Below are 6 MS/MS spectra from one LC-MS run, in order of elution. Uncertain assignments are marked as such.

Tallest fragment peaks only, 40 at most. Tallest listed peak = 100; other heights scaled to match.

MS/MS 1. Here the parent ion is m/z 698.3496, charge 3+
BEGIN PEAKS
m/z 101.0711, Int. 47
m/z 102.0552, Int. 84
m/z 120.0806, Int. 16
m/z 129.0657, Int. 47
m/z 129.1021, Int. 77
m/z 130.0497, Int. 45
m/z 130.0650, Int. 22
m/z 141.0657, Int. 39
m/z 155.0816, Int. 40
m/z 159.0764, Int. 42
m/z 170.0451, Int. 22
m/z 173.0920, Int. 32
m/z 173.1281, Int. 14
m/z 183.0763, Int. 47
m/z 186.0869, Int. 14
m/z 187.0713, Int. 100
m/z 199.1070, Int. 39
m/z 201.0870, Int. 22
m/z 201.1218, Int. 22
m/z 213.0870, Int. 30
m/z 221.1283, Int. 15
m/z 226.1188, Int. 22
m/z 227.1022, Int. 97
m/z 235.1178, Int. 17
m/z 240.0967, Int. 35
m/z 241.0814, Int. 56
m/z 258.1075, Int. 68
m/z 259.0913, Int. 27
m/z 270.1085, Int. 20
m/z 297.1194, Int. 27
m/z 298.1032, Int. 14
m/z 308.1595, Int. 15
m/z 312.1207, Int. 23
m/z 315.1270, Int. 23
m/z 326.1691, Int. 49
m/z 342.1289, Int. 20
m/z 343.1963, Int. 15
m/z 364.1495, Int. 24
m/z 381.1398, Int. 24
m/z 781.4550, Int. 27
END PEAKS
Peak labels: y3²⁺ +VVK 173.1281 | y7 781.4550 | b2 +EA 201.0870 | y1-H2O 129.1021 | b2-H2O 183.0763 | b3-H2O 312.1207 | a1 102.0552 | a2 173.0920 | imm Q 101.0711
Call: EAEETPEVVQEAPHTTVVK
Assignment confidence: 0.60

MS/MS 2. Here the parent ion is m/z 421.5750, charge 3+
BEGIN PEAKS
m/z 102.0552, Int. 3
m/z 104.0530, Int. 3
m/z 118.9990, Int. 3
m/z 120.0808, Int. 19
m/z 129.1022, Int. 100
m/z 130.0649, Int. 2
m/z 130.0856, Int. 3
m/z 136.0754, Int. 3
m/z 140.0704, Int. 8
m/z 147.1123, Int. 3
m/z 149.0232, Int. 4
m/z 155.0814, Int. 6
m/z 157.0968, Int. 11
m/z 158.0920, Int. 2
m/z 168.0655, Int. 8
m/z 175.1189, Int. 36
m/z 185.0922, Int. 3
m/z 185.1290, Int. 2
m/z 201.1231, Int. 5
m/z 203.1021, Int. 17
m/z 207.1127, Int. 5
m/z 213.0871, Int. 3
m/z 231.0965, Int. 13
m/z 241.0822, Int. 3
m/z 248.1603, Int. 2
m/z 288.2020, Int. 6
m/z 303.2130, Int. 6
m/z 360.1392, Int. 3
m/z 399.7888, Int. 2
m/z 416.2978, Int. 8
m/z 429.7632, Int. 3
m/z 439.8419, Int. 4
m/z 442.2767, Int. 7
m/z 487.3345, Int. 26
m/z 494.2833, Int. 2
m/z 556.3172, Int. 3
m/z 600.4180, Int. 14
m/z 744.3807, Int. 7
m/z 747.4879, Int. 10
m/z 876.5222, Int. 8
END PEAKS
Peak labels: y1 +R 175.1189 | y2 +K 303.2130 | y3 +L 416.2978 | y4 +A 487.3345 | y5 +L 600.4180 | y6 +F 747.4879 | y7 +E 876.5222 | b2 +GV 157.0968 | y1-NH3 158.0920 | y7-H2O²⁺ 429.7632 | y8-H2O²⁺ 494.2833 | a2 129.1022 | int(LA) 185.1290 | int(VT) 201.1231 | int(TE-CO) 203.1021 | int(TE-H2O) 213.0871 | int(TE) 231.0965 | int(TEE) 360.1392 | imm E 102.0552 | imm F 120.0808
Call: GVTEEFLALKR
Assignment confidence: 0.99
Formula: C57H95N15O17 | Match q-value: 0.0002

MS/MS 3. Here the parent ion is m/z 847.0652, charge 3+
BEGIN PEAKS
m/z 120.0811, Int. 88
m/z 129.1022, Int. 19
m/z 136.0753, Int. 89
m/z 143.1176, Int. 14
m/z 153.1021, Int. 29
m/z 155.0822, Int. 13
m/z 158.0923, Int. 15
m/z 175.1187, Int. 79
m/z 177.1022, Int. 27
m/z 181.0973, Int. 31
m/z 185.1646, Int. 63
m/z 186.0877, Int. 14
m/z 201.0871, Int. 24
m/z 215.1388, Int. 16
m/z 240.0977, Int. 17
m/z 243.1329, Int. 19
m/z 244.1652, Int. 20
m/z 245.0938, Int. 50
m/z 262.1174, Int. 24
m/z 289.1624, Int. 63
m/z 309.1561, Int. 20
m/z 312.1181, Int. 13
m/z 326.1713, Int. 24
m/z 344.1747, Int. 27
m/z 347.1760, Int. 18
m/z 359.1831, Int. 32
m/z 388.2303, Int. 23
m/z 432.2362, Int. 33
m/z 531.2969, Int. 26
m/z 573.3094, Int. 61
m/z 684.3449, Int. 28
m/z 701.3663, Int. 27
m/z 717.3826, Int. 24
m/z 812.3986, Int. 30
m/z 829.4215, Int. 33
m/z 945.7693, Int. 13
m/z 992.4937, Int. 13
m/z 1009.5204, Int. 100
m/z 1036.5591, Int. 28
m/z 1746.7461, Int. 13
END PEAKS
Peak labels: y1 +R 175.1187 | y3 +GG 289.1624 | y4 +V 388.2303 | y6 +GQ 573.3094 | y7 +Q 701.3663 | y8 +Q 829.4215 | b3 +GFG 262.1174 | y1-NH3 158.0923 | y7-NH3 684.3449 | y8-NH3 812.3986 | y10-CH4SO 1009.5204 | a2 177.1022 | int(QG) 186.0877 | int(PM[+15.9949]) 245.0938 | imm F 120.0811 | imm Y 136.0753
Call: GFGIINHSFDSYQPM[+15.9949]QQGQVGGR
Assignment confidence: 0.90
Formula: C110H163N33O35S | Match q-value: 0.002

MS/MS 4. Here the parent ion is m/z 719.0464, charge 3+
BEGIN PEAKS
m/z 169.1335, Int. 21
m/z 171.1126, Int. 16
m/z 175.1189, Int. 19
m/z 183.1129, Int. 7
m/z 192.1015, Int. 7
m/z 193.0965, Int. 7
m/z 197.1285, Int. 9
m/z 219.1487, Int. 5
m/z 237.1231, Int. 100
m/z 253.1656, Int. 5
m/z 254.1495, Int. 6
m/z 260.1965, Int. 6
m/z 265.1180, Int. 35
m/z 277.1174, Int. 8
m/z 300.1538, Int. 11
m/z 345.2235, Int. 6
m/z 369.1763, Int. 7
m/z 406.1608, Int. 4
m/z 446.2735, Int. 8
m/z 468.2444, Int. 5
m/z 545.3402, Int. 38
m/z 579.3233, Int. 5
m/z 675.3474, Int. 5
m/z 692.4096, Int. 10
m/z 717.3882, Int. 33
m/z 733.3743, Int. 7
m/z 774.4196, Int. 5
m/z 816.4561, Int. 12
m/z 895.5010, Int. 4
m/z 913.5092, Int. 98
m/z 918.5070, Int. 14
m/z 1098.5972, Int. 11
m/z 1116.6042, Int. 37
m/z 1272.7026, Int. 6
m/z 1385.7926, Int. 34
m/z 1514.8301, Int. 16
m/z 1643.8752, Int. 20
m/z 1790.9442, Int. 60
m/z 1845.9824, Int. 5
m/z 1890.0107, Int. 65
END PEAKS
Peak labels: y1 +R 175.1189 | y3 +LG 345.2235 | y4 +T 446.2735 | y5 +V 545.3402 | y7 +GD 717.3882 | y8 +V 816.4561 | y9 +P 913.5092 | b2 +GL 171.1126 | b3 +E 300.1538 | y9-H2O 895.5010 | int(PVG) 254.1495 | int(PVGD) 369.1763 | int(PVGDV) 468.2444
Call: GLEVEDTGAAISVPVGDVTLGR
Assignment confidence: 0.90
Formula: C92H155N25O34 | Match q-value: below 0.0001
Further peaks fit a co-eluting peptide: TYVFEELRPTPELSFAVR/3 at m/z 718.71, with b2 265.1180 | y5 579.3233 | y6 692.4096 | y8 918.5070 | y10 1116.6042 | y11 1272.7026 | y12 1385.7926 | y13 1514.8301 | y14 1643.8752 | y15 1790.9442 | y16 1890.0107

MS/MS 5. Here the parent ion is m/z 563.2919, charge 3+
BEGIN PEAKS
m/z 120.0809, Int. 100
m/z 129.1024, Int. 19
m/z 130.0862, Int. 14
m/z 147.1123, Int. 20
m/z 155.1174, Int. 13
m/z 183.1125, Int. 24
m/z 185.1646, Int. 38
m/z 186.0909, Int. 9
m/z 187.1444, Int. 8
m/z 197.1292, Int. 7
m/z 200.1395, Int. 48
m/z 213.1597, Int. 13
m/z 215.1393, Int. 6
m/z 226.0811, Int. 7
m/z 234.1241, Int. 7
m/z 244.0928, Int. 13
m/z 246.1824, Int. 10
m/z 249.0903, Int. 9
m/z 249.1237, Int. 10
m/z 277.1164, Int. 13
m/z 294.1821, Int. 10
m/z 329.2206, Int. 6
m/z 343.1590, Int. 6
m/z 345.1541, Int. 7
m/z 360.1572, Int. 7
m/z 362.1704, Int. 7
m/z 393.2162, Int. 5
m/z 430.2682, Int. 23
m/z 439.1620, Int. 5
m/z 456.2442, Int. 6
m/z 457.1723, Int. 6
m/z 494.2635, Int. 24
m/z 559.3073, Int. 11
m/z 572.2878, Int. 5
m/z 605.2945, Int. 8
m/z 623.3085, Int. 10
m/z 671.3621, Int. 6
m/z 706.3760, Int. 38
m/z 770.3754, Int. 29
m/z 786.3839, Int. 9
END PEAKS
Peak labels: y1 +K 147.1123 | y2 +V 246.1824 | y3 +M[+15.9949] 393.2162 | y4 +T 494.2635 | y5 +E 623.3085 | y6 +F 770.3754 | b2 +LV 213.1597 | b4 +EN 456.2442 | y1-H2O 129.1024 | y1-NH3 130.0862 | y3-CH4SO 329.2206 | y4-CH4SO 430.2682 | y5-CH4SO 559.3073 | y5-H2O 605.2945 | y6-CH4SO 706.3760 | a2 185.1646 | int(TI-CO) 187.1444 | int(TI-H2O) 197.1292 | int(TI) 215.1393 | int(EN-H2O) 226.0811 | int(EN) 244.0928 | int(TM[+15.9949]) 249.0903 | int(FT) 249.1237 | int(FE) 277.1164 | int(VEN) 343.1590 | imm F 120.0809
Call: LVENFTTIFETM[+15.9949]VK
Assignment confidence: 0.99
Formula: C77H122N16O24S | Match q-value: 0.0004

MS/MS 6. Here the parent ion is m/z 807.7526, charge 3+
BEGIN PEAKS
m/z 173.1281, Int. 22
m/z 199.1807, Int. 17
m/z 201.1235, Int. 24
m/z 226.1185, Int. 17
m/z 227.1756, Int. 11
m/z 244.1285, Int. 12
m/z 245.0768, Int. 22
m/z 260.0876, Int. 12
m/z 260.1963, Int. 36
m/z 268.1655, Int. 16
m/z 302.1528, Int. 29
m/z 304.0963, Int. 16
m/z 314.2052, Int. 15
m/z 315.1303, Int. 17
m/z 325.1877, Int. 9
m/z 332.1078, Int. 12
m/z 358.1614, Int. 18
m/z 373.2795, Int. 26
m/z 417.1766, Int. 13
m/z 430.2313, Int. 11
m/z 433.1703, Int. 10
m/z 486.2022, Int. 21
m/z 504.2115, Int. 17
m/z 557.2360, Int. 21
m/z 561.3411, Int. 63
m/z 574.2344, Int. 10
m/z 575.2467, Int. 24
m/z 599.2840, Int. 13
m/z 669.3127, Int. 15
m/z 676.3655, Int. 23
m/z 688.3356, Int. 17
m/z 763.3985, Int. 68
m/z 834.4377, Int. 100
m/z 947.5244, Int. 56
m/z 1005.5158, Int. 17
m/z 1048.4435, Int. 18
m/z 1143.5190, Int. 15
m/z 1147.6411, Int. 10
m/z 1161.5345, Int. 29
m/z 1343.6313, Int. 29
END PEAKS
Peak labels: y2 +IK 260.1963 | y3 +L 373.2795 | y5 +GM 561.3411 | y6 +D 676.3655 | y7 +S 763.3985 | y8 +A 834.4377 | y9 +L 947.5244 | y11 +SI 1147.6411 | b2 +DK 244.1285 | b4 +VS 430.2313 | b10 1048.4435 | b11 +L 1161.5345 | b2-H2O 226.1185 | b3-H2O 325.1877 | b11-H2O 1143.5190 | b13-H2O 1343.6313 | int(LS-CO) 173.1281 | int(LL-CO) 199.1807 | int(LS) 201.1235 | int(LL) 227.1756 | int(ED) 245.0768 | int(SDG) 260.0876 | int(GML) 302.1528 | int(DGM) 304.0963 | int(LLS) 314.2052 | int(SED) 332.1078 | int(DEL) 358.1614 | int(DGML) 417.1766
Call: DKVSSASEDELLSILASDGMLIK
Assignment confidence: 0.99
Formula: C103H177N25O39S | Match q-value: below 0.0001

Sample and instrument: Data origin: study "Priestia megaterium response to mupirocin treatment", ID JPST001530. Material from Priestia megaterium NBRC 15308 = ATCC 14581 was analysed. Sample details: strain: NBRC 15308 (ATCC 14581). Protein digestion was performed with trypsin. Mass spectrometer: Q Exactive.